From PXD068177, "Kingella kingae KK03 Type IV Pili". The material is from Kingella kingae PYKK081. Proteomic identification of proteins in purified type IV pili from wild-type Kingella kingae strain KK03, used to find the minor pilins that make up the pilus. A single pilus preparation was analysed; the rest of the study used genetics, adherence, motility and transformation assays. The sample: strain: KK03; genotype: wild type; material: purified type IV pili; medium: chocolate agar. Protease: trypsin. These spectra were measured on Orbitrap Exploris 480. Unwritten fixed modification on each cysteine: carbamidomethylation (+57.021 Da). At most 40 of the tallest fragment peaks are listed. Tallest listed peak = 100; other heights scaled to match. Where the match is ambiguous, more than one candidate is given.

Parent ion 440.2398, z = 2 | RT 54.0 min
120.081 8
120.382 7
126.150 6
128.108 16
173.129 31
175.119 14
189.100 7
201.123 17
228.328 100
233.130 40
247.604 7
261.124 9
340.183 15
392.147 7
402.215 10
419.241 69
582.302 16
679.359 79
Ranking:
1. VTPYPFR [0.99]
PTMs: none; Chemical formula: C43H62N10O10; Theoretical neutral mass: 878.4650 Da; Share of listed intensity explained: 67%; Cleavages seen: 4 of 6; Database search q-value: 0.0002; Protein: TPR repeat-containing protein NMB0313 (NCTC10529_01326, A0AAX2J3Y3); Measured neutral mass: 878.465 Da; Residues the ladder does not order: V1-T2, P5-F6
Identified fragments:
y_5+	679.36
y_3+	419.24
int. PY-CO	233.13
a_2+	173.13
b_2+	201.12
y_4+	582.30
y_5++	340.18
y_1+	175.12
y_3-NH3+	402.22
int. PY	261.12
immonium F	120.08